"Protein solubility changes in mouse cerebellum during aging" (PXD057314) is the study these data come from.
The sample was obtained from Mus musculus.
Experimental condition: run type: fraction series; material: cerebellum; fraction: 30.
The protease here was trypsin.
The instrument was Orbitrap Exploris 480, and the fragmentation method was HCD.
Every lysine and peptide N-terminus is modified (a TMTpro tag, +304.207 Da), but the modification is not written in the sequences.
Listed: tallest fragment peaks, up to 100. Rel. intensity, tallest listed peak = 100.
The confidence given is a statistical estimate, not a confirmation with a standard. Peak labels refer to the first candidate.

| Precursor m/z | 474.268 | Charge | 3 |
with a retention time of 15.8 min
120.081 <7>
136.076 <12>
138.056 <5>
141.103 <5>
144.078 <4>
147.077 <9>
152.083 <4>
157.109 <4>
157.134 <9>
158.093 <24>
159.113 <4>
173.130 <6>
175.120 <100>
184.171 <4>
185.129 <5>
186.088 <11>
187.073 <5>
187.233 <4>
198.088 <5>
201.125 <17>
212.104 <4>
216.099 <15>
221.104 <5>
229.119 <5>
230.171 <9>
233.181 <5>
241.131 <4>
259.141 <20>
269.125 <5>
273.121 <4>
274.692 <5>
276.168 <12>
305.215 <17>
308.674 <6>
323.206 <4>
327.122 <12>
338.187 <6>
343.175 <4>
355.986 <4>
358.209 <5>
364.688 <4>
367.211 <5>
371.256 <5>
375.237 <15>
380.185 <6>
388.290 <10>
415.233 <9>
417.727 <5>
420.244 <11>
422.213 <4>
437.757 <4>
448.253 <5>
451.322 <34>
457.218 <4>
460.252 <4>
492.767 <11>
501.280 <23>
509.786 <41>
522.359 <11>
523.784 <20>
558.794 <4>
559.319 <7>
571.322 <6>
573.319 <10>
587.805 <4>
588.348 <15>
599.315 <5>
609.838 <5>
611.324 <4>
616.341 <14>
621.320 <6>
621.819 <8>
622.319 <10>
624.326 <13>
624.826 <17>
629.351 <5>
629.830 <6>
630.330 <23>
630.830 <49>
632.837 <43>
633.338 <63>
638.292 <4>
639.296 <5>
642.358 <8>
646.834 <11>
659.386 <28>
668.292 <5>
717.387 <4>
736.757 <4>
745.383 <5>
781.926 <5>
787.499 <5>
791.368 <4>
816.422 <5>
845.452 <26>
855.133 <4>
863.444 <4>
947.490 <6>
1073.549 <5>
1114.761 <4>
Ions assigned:
- 175.120: y1 +R
- 276.168: y2 +T
- 375.237: y3 +V
- 588.348: y5 +NV
- 659.386: y6 +A
- 845.452: y8 +GE
- 501.280: y9++ +R
- 420.244: b1 +D
- 947.490: b6
- 523.784: b7++ +V
- 573.319: b8++ +V
- 157.109: y1-H2O
- 158.093: y1-NH3
- 259.141: y2-NH3
- 358.209: y3-NH3
- 571.322: y5-NH3
- 642.358: y6-NH3
- 492.767: y9-NH3++
- 559.319: b2-NH3
- 616.341: b3-NH3
- 308.674: b3-NH3++
- 745.383: b4-NH3
- 816.422: b5-NH3
- 343.175: int RGE
- 305.215: whole tag
Potential peptides:
1. DRGEANVVTR	very strong, 99%
Mods: only the fixed ones; Molecular formula: C52[13C]7H102N18[15N]2O20; Matched intensity: 37%; Bonds covered: 8 of 9; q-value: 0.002; Taxon: Mus musculus; Order not shown by the fragments: G3-E4